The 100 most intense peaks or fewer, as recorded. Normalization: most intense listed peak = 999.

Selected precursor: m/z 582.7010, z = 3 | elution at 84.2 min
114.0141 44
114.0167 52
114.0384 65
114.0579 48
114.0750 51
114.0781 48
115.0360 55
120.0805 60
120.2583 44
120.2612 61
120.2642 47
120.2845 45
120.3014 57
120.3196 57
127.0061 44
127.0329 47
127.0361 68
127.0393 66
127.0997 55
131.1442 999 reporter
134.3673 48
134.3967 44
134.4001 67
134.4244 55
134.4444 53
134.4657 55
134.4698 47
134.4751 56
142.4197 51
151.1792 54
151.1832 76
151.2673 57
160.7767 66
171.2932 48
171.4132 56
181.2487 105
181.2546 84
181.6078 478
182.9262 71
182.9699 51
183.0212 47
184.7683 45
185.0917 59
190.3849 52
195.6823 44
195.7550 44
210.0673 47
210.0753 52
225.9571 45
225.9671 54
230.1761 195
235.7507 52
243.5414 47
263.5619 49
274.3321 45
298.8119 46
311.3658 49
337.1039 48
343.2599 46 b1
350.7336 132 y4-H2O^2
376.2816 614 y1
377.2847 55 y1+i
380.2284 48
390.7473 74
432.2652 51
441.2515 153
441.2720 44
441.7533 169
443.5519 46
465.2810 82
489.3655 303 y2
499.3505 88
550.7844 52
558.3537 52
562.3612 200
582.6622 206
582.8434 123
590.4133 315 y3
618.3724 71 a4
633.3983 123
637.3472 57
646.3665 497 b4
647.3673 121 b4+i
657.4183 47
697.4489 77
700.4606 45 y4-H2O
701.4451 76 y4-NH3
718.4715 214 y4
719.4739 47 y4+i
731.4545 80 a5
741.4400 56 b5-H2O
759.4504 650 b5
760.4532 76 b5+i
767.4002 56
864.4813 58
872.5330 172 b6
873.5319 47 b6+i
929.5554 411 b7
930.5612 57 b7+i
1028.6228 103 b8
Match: [TMT6plex]-LSSEIIGVQTLK[TMT6plex]
Reliability: 99%
Elemental formula: C73[13C]8H142N16[15N]2O23; Monoisotopic mass: 1745.0704 Da; Precursor error: +6.1 ppm; Bonds covered: 9 of 11; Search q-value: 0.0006

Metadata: Species: Escherichia coli. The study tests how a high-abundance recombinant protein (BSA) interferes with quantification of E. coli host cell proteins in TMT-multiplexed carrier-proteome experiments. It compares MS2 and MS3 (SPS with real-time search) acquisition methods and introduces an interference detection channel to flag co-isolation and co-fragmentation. Recorded for this sample: strain: DH5-alpha; material: cell lysate digest; medium: LB broth. Digestion protease: trypsin. The mass spectrometer used was Orbitrap Fusion, with HCD as the fragmentation method.